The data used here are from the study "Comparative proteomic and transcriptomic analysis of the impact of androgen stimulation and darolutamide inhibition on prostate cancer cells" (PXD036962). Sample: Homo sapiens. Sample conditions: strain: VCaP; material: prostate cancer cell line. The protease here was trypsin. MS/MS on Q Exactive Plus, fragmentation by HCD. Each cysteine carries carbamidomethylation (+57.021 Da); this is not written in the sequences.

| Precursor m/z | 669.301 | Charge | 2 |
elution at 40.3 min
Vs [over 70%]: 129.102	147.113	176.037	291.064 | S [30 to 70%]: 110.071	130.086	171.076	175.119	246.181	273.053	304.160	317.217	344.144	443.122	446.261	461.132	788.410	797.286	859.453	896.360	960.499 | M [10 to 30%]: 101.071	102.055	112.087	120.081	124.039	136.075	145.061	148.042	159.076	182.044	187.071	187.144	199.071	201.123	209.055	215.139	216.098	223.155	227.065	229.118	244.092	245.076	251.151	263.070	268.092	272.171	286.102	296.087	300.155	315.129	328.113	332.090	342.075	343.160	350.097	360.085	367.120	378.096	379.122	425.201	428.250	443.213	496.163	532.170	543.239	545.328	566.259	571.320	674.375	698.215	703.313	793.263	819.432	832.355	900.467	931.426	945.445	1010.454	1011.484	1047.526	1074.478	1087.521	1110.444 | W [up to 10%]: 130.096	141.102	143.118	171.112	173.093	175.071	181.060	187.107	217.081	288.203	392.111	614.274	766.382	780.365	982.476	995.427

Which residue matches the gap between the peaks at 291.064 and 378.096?
The spacing of 87.032 matches serine (S), whose residue mass is 87.032.

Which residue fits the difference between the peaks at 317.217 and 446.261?
The residue matching the gap of 129.044 is glutamate (E), residue mass 129.043.

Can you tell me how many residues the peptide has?
It has 12 residues.

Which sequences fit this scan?
1) (fo)-M(ox)DSTANEVEAVK - 85%
2) none of these - 15%

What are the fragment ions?
immonium E at 102.055; y1-H2O+ at 129.102; y1-NH3+ at 130.086; y1+ at 147.113; a1+ at 148.042; b1+ at 176.037; b2-CH4SO+ at 227.065; y2+ at 246.181; a2+ at 263.070; b2-H2O+ at 273.053; b2+ at 291.064; int VEA at 300.155; int ANE at 315.129; y3+ at 317.217; int NEV at 343.160; b3-H2O+ at 360.085; b3+ at 378.096; y4-H2O+ at 428.250; y4+ at 446.261; b4-H2O+ at 461.132; b5-H2O+ at 532.170; y5+ at 545.328; y6+ at 674.375; y7+ at 788.410; b7+ at 793.263; y8+ at 859.453; y9+ at 960.499; y10+ at 1047.526

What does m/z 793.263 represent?
m/z: 793.263 | Ion: b7+ | Description: the first 7 residues (MDSTANE), charge 1+

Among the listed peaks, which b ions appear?
b1, b2, b3 and b7.

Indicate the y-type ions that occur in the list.
y1, y2, y3, y4, y5, y6, y7, y8, y9 and y10.